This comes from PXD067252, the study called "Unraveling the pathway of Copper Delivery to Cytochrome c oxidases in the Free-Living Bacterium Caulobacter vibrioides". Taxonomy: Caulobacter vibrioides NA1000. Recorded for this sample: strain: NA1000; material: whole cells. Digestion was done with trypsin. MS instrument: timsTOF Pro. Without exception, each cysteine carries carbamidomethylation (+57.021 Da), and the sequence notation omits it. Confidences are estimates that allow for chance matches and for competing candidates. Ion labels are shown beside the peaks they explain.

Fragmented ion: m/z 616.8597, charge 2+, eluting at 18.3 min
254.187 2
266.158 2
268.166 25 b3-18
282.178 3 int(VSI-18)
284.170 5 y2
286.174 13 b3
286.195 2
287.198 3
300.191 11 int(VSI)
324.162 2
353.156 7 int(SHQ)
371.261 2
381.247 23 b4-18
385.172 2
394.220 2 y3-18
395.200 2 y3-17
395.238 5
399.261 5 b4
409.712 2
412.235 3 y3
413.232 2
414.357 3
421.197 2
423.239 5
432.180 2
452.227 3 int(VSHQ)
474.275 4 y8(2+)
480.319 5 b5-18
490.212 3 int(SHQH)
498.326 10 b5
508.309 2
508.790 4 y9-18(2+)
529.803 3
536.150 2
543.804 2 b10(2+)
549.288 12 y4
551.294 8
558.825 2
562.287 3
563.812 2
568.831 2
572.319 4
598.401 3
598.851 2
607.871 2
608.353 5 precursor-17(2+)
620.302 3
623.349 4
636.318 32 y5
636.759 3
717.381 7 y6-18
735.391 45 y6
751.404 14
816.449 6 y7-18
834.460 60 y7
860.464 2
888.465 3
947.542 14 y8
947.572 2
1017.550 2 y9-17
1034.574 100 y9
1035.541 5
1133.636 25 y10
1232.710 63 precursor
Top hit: VVSIVVSHQHK
Probability correct: 99%
PTMs: none
Bond coverage: 10 of 10
Protein match: Methionine adenosyltransferase (metK, A0A0H3C5U2)
Organism: Caulobacter vibrioides
Order not fixed by the main ion series: none